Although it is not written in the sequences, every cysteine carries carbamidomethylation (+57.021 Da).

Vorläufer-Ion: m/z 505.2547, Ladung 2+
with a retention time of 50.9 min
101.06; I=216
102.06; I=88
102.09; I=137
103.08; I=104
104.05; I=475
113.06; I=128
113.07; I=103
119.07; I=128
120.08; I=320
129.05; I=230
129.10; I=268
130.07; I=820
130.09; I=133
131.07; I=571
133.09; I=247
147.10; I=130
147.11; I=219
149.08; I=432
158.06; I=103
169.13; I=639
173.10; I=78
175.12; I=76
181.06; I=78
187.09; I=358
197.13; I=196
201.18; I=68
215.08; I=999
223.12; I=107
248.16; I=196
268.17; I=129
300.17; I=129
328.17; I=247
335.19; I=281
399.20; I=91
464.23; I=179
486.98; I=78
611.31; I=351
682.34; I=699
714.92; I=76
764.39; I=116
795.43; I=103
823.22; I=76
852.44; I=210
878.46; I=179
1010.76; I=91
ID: [+26.0157]-MGLAFESTK
Confidence: 90%
Close rivals: none
Calculated monoisotopic mass: 1008.4950 Da
Mass error: -0.2 ppm
Protein: Apolipoprotein B-100 (APOB, P04114)
Measured neutral mass: 1008.495 Da
Ion assignments:
- 102.06: imm. E
- 104.05: imm. M
- 120.08: imm. F
- 129.10: y1-H2O
- 130.07: a1
- 130.09: y1-NH3
- 147.11: y1
- 158.06: b1
- 187.09: a2
- 215.08: b2
- 248.16: y2
- 300.17: a3
- 328.17: b3
- 335.19: y3
- 399.20: b4
- 464.23: y4
- 611.31: y5
- 682.34: y6
- 795.43: y7
- 852.44: y8

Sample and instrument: The sample analysed here came from Homo sapiens. Sample details: material: cultured cells incubated with human plasma; treatment: human plasma and biotin (TurboID proximity labeling); extract: streptavidin pull-down of biotinylated proteins. Peptides were generated by digestion with trypsin. Spectra were recorded on Q Exactive using HCD fragmentation.